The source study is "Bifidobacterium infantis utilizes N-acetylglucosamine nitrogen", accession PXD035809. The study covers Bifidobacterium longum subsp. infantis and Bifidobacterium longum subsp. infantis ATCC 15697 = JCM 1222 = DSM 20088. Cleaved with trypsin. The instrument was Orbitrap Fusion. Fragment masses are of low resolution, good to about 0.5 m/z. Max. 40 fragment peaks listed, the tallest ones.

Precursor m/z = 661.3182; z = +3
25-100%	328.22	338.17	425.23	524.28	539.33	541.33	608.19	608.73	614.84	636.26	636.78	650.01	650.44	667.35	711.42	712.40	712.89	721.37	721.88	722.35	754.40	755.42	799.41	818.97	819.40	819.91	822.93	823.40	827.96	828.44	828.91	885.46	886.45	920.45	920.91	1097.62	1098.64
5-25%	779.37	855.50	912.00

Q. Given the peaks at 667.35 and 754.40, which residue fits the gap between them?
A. A gap of 87.05 fits serine (S), residue mass 87.03.

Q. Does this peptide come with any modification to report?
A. No modification to report.

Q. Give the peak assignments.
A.
b4+	328.22
y2+	338.17
y3+	425.23
y4+	539.33
b7+	541.33
b14++	614.84
y11++	636.26
y5+	667.35
b9+	711.42
b9+ 13C	712.40
y13++	721.37
y6+	754.40
y6+ 13C	755.42
b17++	779.37
y15++	799.41
b18++	822.93
y16++	827.96
b11+	855.50
y7+	885.46
y7+ 13C	886.45
y18++	920.91
b13+	1097.62
b13+ 13C	1098.64

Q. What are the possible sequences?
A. AANAGGVAVSGLEMSQNSYR, confident, 99%

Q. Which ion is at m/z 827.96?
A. The ion y16++ accounts for m/z 827.96: the last 16 residues (GGVAVSGLEMSQNSYR), charge 2+.

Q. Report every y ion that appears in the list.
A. y2, y3, y4, y5, y6, y7, y11, y13, y15, y16 and y18.